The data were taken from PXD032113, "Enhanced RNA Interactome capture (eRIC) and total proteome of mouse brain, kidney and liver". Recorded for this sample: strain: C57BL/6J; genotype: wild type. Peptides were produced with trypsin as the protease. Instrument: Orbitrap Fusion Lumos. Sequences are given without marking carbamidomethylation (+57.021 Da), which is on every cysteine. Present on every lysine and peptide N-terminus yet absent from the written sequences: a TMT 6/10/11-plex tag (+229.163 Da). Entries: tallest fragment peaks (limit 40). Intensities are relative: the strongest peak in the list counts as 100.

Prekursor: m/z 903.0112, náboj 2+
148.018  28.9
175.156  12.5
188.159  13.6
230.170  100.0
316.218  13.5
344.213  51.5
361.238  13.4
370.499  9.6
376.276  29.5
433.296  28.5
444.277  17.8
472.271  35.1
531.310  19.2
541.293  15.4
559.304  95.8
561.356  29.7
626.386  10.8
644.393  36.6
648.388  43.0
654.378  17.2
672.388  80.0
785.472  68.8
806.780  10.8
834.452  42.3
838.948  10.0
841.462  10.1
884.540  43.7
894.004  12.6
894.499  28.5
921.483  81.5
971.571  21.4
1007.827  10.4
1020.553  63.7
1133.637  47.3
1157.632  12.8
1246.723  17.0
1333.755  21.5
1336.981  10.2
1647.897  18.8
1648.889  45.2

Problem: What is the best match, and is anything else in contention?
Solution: NQSIIVSGESGAGK
Reliability: almost certain

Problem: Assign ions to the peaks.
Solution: [(230.170, "intact tag"), (559.304, "b3"), (921.483, "y8"), (672.388, "b4"), (785.472, "b5"), (1020.553, "y9"), (344.213, "b1"), (1133.637, "y10"), (884.540, "b6"), (648.388, "y5"), (834.452, "y7"), (644.393, "a4"), (472.271, "b2"), (561.356, "y4"), (376.276, "y1"), (894.499, "parent-NH3²⁺"), (433.296, "y2"), (1333.755, "y12"), (971.571, "b7"), (531.310, "a3"), (444.277, "a2"), (654.378, "b4-H2O"), (1246.723, "y11"), (541.293, "b3-H2O"), (316.218, "a1"), (1157.632, "b9"), (894.004, "parent-H2O²⁺")]

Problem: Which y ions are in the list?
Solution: y1, y2, y4, y5, y7, y8, y9, y10, y11 and y12.